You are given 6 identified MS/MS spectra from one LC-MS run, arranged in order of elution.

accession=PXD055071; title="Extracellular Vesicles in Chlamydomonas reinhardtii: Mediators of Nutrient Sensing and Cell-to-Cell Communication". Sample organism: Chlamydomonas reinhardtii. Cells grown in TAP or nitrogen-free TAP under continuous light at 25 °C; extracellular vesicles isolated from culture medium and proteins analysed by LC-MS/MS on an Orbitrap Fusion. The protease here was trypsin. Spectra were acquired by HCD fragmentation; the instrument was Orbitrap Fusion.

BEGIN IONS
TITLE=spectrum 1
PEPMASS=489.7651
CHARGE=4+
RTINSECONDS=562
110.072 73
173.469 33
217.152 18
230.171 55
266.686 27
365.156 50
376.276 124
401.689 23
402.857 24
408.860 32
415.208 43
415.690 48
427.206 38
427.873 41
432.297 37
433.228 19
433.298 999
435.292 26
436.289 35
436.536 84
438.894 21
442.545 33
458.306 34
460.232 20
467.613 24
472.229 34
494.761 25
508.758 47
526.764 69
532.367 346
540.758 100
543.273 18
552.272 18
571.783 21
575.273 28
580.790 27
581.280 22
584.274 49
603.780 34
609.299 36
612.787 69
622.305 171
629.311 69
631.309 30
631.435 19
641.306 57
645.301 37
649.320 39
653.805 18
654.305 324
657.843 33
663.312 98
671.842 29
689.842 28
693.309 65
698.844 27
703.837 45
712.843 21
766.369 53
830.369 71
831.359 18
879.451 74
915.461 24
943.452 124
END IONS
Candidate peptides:
#1 (+229.16)-M(+15.99)SGGDHLHSGTVVGK(+229.16), probability 0.99
Modified residues: a TMT 6/10/11-plex tag on the N-terminus, oxidation on M1 and a TMT 6/10/11-plex tag on K15; Molecular formula: C77[13C]8H140N22[15N]2O26S; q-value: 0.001
Peak annotations: 376.276 [y_1 +K(+229.16)] | 433.298 [y_2 +G] | 217.152 [y_2^2] | 532.367 [y_3 +V] | 266.686 [y_3^2] | 631.435 [y_4 +V] | 693.309 [b_5] | 830.369 [b_6 +H] | 415.690 [b_6^2] | 943.452 [b_7 +L] | 472.229 [b_7^2] | 540.758 [b_8^2 +H] | 584.274 [b_9^2 +S] | 612.787 [b_10^2 +G] | 408.860 [b_10^3] | 663.312 [b_11^2 +T] | 442.545 [b_11^3] | 712.843 [b_12^2 +V] | 629.311 [b_5-64] | 766.369 [b_6-64] | 879.451 [b_7-64] | 575.273 [b_9-18^2] | 603.780 [b_10-18^2] | 654.305 [b_11-18^2] | 703.837 [b_12-18^2] | 915.461 [a_7] | 110.072 [imm. H] | 230.171 [intact tag]

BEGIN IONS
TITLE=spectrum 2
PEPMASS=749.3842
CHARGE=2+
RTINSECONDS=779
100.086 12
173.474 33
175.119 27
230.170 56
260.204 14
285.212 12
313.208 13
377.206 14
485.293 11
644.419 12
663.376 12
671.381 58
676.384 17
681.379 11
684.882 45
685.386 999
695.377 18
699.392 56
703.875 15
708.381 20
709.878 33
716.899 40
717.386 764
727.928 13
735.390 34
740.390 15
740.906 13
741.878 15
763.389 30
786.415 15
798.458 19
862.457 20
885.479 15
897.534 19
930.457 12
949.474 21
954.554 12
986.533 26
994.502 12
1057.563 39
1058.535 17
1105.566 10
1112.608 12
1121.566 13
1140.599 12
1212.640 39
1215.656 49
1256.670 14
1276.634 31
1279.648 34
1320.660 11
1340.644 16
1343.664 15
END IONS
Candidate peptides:
#1 (+229.16)-M(+15.99)ATVDVVGSAM(+15.99)R, probability 0.90
Modified residues: a TMT 6/10/11-plex tag on the N-terminus, oxidation on M1 and oxidation on M11; Molecular formula: C58[13C]4H109N16[15N]O21S2; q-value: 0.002
Peak annotations: 175.119 [y_1 +R] | 735.390 [y_7] | 949.474 [y_9 +VD] | 1121.566 [y_11 +AT] | 377.206 [b_1 +(+229.16)-M(+15.99)] | 763.389 [b_5] | 862.457 [b_6 +V] | 1105.566 [b_9 +VGS] | 671.381 [y_7-64] | 786.415 [y_8-64] | 885.479 [y_9-64] | 986.533 [y_10-64] | 1057.563 [y_11-64] | 485.293 [b_3-64] | 699.392 [b_5-64] | 798.458 [b_6-64] | 717.386 [parent-64^2] | 740.390 [parent-18^2] | 230.170 [intact tag]

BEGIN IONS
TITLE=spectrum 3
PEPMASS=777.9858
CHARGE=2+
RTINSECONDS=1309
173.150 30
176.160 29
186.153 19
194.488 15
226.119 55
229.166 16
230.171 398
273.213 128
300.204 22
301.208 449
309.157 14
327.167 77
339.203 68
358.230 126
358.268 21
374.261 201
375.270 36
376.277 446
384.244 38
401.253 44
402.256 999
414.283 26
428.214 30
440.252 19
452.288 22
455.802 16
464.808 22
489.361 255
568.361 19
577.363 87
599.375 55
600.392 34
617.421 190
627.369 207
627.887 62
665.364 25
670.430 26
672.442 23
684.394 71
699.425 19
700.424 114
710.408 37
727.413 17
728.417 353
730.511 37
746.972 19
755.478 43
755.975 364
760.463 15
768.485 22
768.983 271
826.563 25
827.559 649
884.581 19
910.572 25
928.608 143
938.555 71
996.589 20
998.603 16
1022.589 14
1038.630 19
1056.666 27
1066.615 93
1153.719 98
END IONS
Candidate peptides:
#1 (+229.16)-ATPQTPLQIK(+229.16), probability 0.99
Modified residues: a TMT 6/10/11-plex tag on the N-terminus and a TMT 6/10/11-plex tag on K10; Molecular formula: C65[13C]8H125N15[15N]2O19; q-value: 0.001
Peak annotations: 376.277 [y_1 +K(+229.16)] | 489.361 [y_2 +I] | 617.421 [y_3 +Q] | 730.511 [y_4 +L] | 827.559 [y_5 +P] | 414.283 [y_5^2] | 928.608 [y_6 +T] | 464.808 [y_6^2] | 1056.666 [y_7 +Q] | 1153.719 [y_8 +P] | 577.363 [y_8^2] | 627.887 [y_9^2 +T] | 301.208 [b_1 +(+229.16)-A] | 402.256 [b_2 +T] | 627.369 [b_4 +PQ] | 728.417 [b_5 +T] | 938.555 [b_7 +PL] | 1066.615 [b_8 +Q] | 358.268 [y_1-18] | 600.392 [y_3-17] | 455.802 [y_6-18^2] | 568.361 [y_8-18^2] | 384.244 [b_2-18] | 710.408 [b_5-18] | 273.213 [a_1] | 374.261 [a_2] | 599.375 [a_4] | 700.424 [a_5] | 768.983 [parent-18^2] | 226.119 [int. PQ] | 309.157 [int. TPQ-18] | 327.167 [int. TPQ] | 339.203 [int. PLQ] | 428.214 [int. TPQT] | 440.252 [int. QTPL] | 452.288 [int. PLQI] | 665.364 [int. PQTPLQ] | 230.171 [intact tag]

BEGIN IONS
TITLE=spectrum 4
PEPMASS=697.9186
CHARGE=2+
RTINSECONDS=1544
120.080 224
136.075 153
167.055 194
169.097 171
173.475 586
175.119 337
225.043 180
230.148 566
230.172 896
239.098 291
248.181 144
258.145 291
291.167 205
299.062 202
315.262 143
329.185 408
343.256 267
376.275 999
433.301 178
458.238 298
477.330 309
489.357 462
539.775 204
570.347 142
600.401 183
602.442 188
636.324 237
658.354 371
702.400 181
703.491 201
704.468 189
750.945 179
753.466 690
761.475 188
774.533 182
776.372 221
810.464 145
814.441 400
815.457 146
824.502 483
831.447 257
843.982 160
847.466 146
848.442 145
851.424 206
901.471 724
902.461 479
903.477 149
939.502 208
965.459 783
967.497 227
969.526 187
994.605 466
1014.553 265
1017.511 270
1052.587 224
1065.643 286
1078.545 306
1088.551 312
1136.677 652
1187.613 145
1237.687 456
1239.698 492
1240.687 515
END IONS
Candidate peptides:
#1 (+229.16)-IIEGFETK(+229.16), probability 0.90
Modified residues: a TMT 6/10/11-plex tag on the N-terminus and a TMT 6/10/11-plex tag on K8; Molecular formula: C59[13C]8H109N11[15N]2O18; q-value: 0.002
Peak annotations: 376.275 [y_1 +K(+229.16)] | 477.330 [y_2 +T] | 810.464 [y_5 +GFE] | 939.502 [y_6 +E] | 1052.587 [y_7 +I] | 343.256 [b_1 +(+229.16)-I] | 315.262 [a_1] | 120.080 [imm. F] | 230.172 [intact tag]

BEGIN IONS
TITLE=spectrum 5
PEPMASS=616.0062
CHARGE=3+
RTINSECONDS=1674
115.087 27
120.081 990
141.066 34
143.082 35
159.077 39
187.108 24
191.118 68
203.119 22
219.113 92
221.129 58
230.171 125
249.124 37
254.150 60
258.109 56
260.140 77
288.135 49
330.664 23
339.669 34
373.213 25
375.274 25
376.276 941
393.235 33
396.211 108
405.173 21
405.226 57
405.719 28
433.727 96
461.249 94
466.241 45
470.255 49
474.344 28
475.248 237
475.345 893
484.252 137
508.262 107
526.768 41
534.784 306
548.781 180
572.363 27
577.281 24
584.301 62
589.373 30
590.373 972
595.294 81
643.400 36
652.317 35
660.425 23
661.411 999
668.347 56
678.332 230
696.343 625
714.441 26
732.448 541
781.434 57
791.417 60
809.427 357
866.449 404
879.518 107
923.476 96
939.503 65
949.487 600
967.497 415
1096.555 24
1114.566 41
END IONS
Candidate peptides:
#1 (+229.16)-YDSTLGTFAADVK(+229.16), probability 0.99
Modified residues: a TMT 6/10/11-plex tag on the N-terminus and a TMT 6/10/11-plex tag on K13; Molecular formula: C78[13C]8H134N16[15N]2O26; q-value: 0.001
Peak annotations: 376.276 [y_1 +K(+229.16)] | 475.345 [y_2 +V] | 590.373 [y_3 +D] | 661.411 [y_4 +A] | 732.448 [y_5 +A] | 879.518 [y_6 +F] | 393.235 [b_1 +(+229.16)-Y] | 508.262 [b_2 +D] | 595.294 [b_3 +S] | 696.343 [b_4 +T] | 809.427 [b_5 +L] | 866.449 [b_6 +G] | 967.497 [b_7 +T] | 1114.566 [b_8 +F] | 572.363 [y_3-18] | 643.400 [y_4-18] | 714.441 [y_5-18] | 577.281 [b_3-18] | 678.332 [b_4-18] | 791.417 [b_5-18] | 949.487 [b_7-18] | 1096.555 [b_8-18] | 668.347 [a_4] | 781.434 [a_5] | 939.503 [a_7] | 115.087 [int. AA-28] | 141.066 [int. GT-18] | 143.082 [int. AA] | 159.077 [int. GT] | 191.118 [int. FA-28] | 219.113 [int. FA] | 221.129 [int. TF-28] | 249.124 [int. TF] | 258.109 [int. AAD] | 120.081 [imm. F] | 230.171 [intact tag]

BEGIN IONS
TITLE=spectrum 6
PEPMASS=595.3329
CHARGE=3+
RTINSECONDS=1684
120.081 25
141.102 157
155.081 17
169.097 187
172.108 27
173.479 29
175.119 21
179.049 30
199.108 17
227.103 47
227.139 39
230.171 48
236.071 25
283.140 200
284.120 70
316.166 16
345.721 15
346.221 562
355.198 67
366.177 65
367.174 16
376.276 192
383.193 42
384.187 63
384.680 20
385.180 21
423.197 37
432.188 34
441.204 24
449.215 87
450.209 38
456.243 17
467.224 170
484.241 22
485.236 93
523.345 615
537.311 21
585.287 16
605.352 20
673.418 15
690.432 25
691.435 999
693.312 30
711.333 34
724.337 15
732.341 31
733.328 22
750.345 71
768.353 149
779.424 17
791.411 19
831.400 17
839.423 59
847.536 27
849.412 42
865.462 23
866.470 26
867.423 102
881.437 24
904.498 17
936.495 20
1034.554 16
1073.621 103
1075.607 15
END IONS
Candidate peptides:
#1 (+42.01)-ALPGQTTPEGVPAFK(+229.16), probability 0.90
Modified residues: acetylation on the N-terminus and a TMT 6/10/11-plex tag on K15; Molecular formula: C79[13C]4H131N18[15N]O24; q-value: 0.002
Peak annotations: 376.276 [y_1 +K(+229.16)] | 523.345 [y_2 +F] | 691.435 [y_4 +PA] | 346.221 [y_4^2] | 1073.621 [y_8] | 537.311 [y_8^2] | 779.424 [y_13^2] | 227.139 [b_2 +(+42.01)-AL] | 141.102 [int. PA-28] | 155.081 [int. PG] | 169.097 [int. PA] | 199.108 [int. TP] | 227.103 [int. PE] | 283.140 [int. PGQ] | 316.166 [int. PAF] | 383.193 [int. PEGV] | 384.187 [int. PGQT] | 485.236 [int. PGQTT] | 120.081 [imm. F] | 230.171 [intact tag]